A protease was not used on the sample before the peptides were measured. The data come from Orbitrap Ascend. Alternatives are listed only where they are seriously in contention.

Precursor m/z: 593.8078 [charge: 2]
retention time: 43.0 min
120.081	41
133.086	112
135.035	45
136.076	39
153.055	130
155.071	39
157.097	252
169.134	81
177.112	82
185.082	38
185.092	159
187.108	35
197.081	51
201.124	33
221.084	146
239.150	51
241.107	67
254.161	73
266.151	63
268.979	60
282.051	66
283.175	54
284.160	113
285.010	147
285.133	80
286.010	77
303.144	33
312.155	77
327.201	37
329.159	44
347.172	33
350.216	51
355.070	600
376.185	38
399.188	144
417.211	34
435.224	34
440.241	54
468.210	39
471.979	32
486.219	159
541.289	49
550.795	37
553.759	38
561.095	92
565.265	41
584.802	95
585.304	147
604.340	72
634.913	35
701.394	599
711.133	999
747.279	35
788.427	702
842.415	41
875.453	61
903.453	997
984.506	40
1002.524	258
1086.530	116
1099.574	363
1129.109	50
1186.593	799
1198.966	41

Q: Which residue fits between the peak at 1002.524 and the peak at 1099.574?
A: Between the peaks lies a gap of 97.050, matching proline (P), for which the residue mass is 97.053.

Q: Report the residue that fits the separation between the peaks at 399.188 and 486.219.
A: Observed 87.031, residue mass 87.032, matched to serine (S).

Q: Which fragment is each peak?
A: 157.097 = a2, 185.092 = b2, 201.124 = int(SL), 266.151 = b3-18, 284.160 = b3, 312.155 = int(PVD), 399.188 = b4, 468.210 = b5-18, 486.219 = b5, 541.289 = y11-18(2+), 565.265 = b6-18, 584.802 = p-18(2+), 604.340 = y6, 701.394 = y7, 788.427 = y8, 903.453 = y9, 984.506 = y10-18, 1002.524 = y10, 1099.574 = y11

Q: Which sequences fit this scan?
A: SPVDSPSSLRAA
Estimated probability: 0.99